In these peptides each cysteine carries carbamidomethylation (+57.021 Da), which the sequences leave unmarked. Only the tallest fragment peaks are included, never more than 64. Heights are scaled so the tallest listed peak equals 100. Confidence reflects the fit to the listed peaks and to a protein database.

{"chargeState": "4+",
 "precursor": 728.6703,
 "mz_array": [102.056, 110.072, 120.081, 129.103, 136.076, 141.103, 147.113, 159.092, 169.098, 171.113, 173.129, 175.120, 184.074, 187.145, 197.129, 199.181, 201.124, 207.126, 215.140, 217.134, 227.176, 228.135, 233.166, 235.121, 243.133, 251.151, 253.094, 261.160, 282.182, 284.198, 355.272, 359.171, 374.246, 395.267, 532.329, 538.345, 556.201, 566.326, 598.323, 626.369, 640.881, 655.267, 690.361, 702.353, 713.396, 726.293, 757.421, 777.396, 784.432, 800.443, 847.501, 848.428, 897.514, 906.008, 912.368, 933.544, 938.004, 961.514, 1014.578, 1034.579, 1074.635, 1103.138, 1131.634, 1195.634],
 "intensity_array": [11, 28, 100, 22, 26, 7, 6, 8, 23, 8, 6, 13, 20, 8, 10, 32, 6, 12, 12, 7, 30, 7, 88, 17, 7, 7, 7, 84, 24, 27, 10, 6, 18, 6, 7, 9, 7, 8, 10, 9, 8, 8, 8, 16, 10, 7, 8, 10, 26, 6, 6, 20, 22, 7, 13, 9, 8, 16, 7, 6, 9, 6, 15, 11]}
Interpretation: FLLLGVPALLHTTLLNPHLASPM[+15.9949]ALSR [probable]
PTMs: oxidation on M23
Molecular formula: C135H223N35O34S
Error: +0.1 ppm
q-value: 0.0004
From protein: Spermine/spermidine synthase (NCU04698, Q7S5X0)
Protein's organism: Neurospora crassa
Order not fixed by the main ion series: F1-L2, L4-L10, H11-N16, P17-H18, P22-S26
Peaks accounted for:
ion	m/z
immonium F	120.081
a2	233.166
b2	261.160
int(LL-CO)	199.181
int(LL)	227.176
immonium H	110.072
int(LLG)	284.198
y8-CH4SO	784.432
int(PAL)	282.182
int(PA)	169.098
y9-CH4SO	897.514
y8	848.428
b3	374.246
int(PH)	235.121
y9	961.514
y11-CH4SO	1131.634
y1	175.120
int(TL)	215.140
int(PH-CO)	207.126
y11	1195.634
int(VP)	197.129
y11(2+)	598.323
y7-CH4SO	713.396
y7	777.396
y6-CH4SO	626.369
int(TL-CO)	187.145
y6	690.361
y17(2+)	938.004
int(LG)	171.113
y17-CH4SO(2+)	906.008
int(LN)	228.135
int(LH)	251.151
int(PALLH)	532.329
int(PA-CO)	141.103
int(LS-CO)	173.129
int(LS)	201.124
int(PALL)	395.267
y10-CH4SO	1034.579
b21-NH3(2+)	1103.138

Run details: The specimen is from Neurospora crassa. Sample conditions: strain: FGSC 2489; genotype: wild type; medium: Vogel's salts, pre-grown on 2% sucrose; treatment: cellobiose; dose: 0.5%; time: 2 minute. Proteolytic enzyme: trypsin. The instrument was Q Exactive.